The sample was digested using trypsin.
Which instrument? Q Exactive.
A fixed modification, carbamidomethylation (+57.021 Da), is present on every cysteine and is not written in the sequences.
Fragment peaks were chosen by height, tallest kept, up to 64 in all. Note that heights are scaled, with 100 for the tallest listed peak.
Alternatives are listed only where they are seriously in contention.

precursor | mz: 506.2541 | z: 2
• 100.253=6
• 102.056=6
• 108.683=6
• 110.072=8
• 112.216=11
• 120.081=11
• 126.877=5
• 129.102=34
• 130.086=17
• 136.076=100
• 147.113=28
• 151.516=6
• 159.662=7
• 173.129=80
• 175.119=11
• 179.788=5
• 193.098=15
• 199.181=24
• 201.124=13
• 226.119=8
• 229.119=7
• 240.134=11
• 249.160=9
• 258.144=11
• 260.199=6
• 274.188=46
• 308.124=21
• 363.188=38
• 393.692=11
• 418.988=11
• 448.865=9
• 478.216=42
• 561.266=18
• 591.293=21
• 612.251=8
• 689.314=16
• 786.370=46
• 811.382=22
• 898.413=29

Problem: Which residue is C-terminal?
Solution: K, lysine.

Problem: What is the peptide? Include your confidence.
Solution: {"LSGYIDSEK": 0.99}

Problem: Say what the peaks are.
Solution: 102.056 = Imm-E, 129.102 = y1-H2O, 130.086 = y1-NH3, 136.076 = Imm-Y, 147.113 = y1, 173.129 = a2, 201.124 = b2, 229.119 = ID internal, 240.134 = b3-H2O, 258.144 = b3, 308.124 = SGY internal, 363.188 = y3, 478.216 = y4, 591.293 = y5, 811.382 = y7, 898.413 = y8

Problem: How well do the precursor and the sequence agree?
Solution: Computed m/z 506.2533, giving +1.6 ppm error.

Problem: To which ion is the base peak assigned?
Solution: You are looking at Imm-Y at m/z 136.076, which corresponds to the immonium ion of tyrosine.

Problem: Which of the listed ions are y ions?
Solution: y1, y3, y4, y5, y7 and y8.